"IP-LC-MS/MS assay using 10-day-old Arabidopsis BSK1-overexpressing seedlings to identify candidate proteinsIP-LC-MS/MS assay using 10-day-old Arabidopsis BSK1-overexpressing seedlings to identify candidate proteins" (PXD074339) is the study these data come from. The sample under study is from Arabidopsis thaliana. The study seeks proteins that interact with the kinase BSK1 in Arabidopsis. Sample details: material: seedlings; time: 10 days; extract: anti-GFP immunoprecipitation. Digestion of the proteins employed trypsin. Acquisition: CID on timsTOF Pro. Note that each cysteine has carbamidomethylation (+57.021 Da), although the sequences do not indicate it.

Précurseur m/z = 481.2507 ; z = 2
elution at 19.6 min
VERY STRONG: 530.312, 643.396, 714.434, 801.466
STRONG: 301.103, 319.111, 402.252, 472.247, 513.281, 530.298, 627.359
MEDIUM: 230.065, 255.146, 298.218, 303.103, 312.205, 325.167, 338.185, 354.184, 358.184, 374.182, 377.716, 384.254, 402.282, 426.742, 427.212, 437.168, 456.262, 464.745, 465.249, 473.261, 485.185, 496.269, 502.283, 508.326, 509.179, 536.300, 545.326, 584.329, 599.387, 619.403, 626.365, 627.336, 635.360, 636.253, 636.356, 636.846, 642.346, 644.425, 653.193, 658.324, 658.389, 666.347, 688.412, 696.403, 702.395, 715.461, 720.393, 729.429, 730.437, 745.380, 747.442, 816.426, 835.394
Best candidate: CSALQNIR [near certain, 99%]
PTMs: only the fixed ones
Formula: C38H68N14O13S
Theoretical neutral mass: 960.4811 Da
Order taken from the database: N6-R8
Peak identities: 230.065 b2-H2O, 301.103 b3-H2O, 319.111 b3, 402.252 y3, 472.247 precursor-H2O++, 513.281 y4-NH3, 530.312 y4, 626.365 y5-NH3, 643.396 y5, 714.434 y6, 801.466 y7